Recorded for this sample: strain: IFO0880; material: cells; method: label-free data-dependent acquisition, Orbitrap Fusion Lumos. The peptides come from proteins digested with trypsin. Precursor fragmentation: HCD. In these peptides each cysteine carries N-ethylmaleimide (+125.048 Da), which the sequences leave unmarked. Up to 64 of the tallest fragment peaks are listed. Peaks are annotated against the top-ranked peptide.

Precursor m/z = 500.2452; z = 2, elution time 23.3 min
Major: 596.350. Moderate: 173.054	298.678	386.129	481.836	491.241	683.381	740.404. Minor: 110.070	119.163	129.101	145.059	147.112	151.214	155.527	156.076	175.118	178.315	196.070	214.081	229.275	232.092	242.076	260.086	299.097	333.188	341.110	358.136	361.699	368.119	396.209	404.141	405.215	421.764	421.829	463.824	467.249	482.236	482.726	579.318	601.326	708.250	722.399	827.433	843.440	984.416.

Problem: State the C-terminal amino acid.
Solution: R, arginine.

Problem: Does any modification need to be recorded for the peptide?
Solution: No.

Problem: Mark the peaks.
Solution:
  596.350 y5
  740.404 y7
  298.678 y5++
  683.381 y6
  386.129 b5-H2O
  491.241 precursor-H2O++
  173.054 b2
  260.086 b3
  333.188 y6-H2O++
  405.215 y8-H2O++
  299.097 b4-H2O
  175.118 y1
  145.059 a2
  361.699 y7-H2O++
  242.076 b3-H2O
  232.092 a3
  827.433 y8
  404.141 b5
  722.399 y7-H2O
  579.318 y5-NH3

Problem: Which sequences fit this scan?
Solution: DGSGSPPNLR
Estimated probability: 99%

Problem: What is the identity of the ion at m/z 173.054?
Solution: mz=173.054; ion=b2; description=the first 2 residues (DG), charge 1+

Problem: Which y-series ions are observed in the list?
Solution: y1, y5, y6, y7 and y8.

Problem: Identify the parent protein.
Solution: Protein phosphatase 2C (Rt10032_c07g3048, A0A511KF83, Rhodotorula toruloides), residues 45 to 54 (not unique: other genes encoding it, 1).

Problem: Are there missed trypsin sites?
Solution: Zero.